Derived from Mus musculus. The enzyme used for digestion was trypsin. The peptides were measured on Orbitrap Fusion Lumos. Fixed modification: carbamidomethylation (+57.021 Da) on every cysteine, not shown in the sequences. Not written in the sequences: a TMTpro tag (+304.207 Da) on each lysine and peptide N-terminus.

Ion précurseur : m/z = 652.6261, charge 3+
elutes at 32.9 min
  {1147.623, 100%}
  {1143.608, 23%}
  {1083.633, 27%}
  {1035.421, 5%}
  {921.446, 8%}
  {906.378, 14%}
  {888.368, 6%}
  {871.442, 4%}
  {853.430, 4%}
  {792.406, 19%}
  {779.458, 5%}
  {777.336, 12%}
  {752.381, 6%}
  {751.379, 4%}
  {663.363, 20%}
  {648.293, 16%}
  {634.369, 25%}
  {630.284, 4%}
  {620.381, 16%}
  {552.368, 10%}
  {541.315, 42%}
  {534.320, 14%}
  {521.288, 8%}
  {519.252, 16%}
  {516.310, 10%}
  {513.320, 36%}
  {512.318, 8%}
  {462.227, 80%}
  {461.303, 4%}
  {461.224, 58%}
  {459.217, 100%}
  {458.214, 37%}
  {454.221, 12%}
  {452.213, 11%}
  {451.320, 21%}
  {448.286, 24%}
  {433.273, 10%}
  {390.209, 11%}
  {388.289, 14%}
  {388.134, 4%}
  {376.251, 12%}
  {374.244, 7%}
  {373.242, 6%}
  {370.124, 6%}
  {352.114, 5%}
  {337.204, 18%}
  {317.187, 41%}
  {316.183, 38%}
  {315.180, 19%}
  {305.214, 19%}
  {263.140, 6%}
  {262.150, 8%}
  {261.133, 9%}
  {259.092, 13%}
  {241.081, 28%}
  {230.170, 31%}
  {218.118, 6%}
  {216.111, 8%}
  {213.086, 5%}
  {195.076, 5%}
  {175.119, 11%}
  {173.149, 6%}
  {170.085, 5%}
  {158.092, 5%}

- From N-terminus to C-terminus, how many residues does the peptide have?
  14 residues long.

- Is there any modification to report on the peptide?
  None to report.

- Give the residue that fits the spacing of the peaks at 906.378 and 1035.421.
  The peaks are 129.043 apart, matching glutamate (E) with residue mass 129.043.

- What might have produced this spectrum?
  AGTEEEEEEEEQSR
Confidence: 99%

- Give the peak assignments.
  y1-NH3 (158.092), y1 (175.119), y2 (262.150), tag ion (305.214), b1 (376.251), y3 (390.209), b2 (433.273), b3-H2O (516.310), y4 (519.252), b3 (534.320), y5-H2O (630.284), y5 (648.293), b4 (663.363), y6 (777.336), b5 (792.406), y7-H2O (888.368), y7 (906.378), b6 (921.446), y8 (1035.421)

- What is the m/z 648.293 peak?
  It is y5 at m/z 648.293: the last 5 residues (EEQSR), charge 1+.

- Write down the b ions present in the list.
  b1, b2, b3, b4, b5 and b6.

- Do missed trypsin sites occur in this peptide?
  No site was missed.

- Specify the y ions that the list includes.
  y1, y2, y3, y4, y5, y6, y7 and y8.